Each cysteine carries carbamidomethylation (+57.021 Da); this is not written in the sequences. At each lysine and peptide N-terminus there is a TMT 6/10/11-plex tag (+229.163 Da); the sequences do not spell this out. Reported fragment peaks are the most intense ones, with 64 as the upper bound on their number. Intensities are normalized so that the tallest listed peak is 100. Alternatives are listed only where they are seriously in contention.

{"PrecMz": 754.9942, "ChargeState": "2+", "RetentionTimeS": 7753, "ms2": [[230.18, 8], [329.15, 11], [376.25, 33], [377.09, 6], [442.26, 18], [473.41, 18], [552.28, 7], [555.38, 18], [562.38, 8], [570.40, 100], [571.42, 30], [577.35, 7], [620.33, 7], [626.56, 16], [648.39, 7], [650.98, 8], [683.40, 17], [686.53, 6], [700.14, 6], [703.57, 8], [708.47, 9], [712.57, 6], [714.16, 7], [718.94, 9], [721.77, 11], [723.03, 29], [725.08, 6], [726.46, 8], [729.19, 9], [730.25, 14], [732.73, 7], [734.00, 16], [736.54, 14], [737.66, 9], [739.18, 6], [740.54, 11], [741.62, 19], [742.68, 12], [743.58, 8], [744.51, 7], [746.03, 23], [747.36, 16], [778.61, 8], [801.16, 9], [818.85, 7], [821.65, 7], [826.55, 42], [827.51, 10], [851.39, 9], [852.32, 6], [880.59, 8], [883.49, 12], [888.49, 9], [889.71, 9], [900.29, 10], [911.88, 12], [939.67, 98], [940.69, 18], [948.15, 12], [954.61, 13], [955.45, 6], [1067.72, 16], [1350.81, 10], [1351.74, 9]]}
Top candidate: VIIAEALPPK
P(correct): 99%
Other candidates: none in contention
Modifications: only the fixed ones
Formula: C66[13C]8H127N13[15N]2O17
Precursor error: -0.3 ppm
Protein match: Polyamine-transporting ATPase 13A3 (ATP13A3, Q9H7F0)
Location: 771-780
Species: Homo sapiens
Residues the ladder does not order: E5-A6
Peak annotations: {"570.40": "y3", "939.67": "b7", "826.55": "b6", "376.25": "y1", "571.42": "y3 13C", "746.03": "precursor-H2O 2+", "473.41": "y2", "442.26": "b2 or y6 2+", "555.38": "b3", "940.69": "b7 13C", "683.40": "y4", "626.56": "b4", "1067.72": "y8", "736.54": "y5-H2O", "954.61": "y7", "883.49": "y6", "329.15": "b1", "827.51": "b6 13C", "955.45": "y7 13C", "377.09": "y1 13C"}

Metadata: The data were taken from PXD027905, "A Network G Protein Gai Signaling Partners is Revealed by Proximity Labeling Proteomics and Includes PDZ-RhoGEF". The sample was sourced from Homo sapiens. Peptides were generated by digestion with trypsin. Setup: Orbitrap Fusion, CID. Low-resolution MS/MS; allow 0.5 m/z on fragment masses.